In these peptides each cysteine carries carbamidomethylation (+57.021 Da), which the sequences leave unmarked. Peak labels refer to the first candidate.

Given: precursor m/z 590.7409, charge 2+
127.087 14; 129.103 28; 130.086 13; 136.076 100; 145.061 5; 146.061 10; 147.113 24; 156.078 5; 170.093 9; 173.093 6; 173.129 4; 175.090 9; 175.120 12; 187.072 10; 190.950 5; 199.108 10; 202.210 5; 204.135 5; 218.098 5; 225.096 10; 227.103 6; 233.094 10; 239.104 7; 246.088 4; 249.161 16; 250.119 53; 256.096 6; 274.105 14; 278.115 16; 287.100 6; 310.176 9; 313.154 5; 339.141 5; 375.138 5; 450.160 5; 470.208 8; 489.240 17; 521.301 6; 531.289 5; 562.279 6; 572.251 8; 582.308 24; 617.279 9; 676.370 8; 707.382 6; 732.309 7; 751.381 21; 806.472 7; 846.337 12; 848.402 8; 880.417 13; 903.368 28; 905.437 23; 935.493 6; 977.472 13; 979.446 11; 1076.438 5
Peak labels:
* 147.113 = y1 +K
* 310.176 = y2 +Y
* 470.208 = y3 +C
* 617.279 = y4 +F
* 732.309 = y5 +D
* 846.337 = y6 +N
* 903.368 = y7 +G
* 278.115 = b2 +NY
* 129.103 = y1-H2O
* 130.086 = y1-NH3
* 250.119 = a2
* 287.100 = int(GND)
* 136.076 = Y immonium
Top hit: NYGNDFCYK - almost certain, 99%
Modifications: only the fixed ones | Formula: C52H69N13O17S | Calculated mass: 1179.4655 Da | Precursor mass error: +1.5 ppm | Share of listed intensity explained: 45% | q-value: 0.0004 | Order not fixed by the main ion series: N1-Y2

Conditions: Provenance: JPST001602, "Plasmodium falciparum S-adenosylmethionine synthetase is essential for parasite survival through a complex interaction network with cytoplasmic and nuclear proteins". Protease: trypsin. Fragmentation method: HCD.